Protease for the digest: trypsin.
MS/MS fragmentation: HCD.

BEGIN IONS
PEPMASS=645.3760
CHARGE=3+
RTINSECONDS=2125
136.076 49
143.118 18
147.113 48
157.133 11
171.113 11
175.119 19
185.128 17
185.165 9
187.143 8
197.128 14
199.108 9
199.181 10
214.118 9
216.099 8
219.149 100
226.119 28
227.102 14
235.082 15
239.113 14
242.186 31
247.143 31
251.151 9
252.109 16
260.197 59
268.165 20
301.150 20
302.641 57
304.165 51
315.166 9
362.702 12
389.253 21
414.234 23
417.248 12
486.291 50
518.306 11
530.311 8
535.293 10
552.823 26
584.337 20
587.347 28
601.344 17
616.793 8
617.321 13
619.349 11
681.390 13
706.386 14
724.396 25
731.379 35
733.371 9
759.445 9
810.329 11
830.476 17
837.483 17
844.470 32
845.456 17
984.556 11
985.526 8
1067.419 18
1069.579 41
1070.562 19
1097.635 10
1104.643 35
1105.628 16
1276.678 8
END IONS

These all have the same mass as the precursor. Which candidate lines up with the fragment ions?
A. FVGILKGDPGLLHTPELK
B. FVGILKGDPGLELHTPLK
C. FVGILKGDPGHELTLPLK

Best fit: A

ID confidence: 99%
Marked peaks: 143.118 (int(GI-CO)), 147.113 (y1+), 171.113 (int(GI)), 199.108 (int(TP)), 219.149 (a2+), 227.102 (int(PE)), 239.113 (int(HT)), 242.186 (y2-H2O+), 247.143 (b2+), 251.151 (int(LH)), 260.197 (y2+), 268.165 (int(PGL)), 301.150 (int(KGD)), 304.165 (b3+), 362.702 (y6++), 389.253 (a4+), 414.234 (int(LKGD)), 417.248 (b4+), 486.291 (y4+), 518.306 (int(PGLLH)), 552.823 (y10++), 587.347 (y5+), 706.386 (y6-H2O+), 724.396 (y6+), 759.445 (y14++), 830.476 (b8+), 837.483 (y7+), 984.556 (b10+), 1097.635 (b11+), 1104.643 (y10+), 1276.678 (y12+)